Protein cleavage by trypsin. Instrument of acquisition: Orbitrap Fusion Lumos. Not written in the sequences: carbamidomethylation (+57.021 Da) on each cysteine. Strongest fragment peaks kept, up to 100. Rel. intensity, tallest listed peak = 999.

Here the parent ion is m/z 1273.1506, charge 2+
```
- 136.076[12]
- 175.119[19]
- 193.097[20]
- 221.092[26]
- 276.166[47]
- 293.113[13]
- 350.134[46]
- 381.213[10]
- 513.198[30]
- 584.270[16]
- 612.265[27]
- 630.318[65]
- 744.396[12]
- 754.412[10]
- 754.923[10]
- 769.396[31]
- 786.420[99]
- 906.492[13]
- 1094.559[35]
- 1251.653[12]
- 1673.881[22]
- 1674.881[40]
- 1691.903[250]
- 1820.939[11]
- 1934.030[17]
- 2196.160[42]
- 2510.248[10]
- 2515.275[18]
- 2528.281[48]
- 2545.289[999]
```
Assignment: GYEYVLEPSPVSLPLDRPQETR
Confidence: firm
Modified residues: none | Calculated mass: 2544.2860 Da | Error: +0.2 ppm | Cleavages seen: 11 of 21 | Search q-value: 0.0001 | Residues the ladder does not order: G1-Y2, P8-S9, P10-D16, P18-E20
Explained peaks:
2545.289	prec
1691.903	y15
786.420	y6
630.318	y5
276.166	y2
350.134	b3
2196.160	y19
1674.881	y15-NH3
1094.559	y9-NH3
769.396	y6-NH3
513.198	b4
612.265	b5
221.092	b2
1673.881	y15-H2O
193.097	a2
175.119	y1
1934.030	y17
584.270	a5
293.113	YE internal
136.076	immonium Y
1820.939	y16
754.412	y13^2
381.213	PSPV internal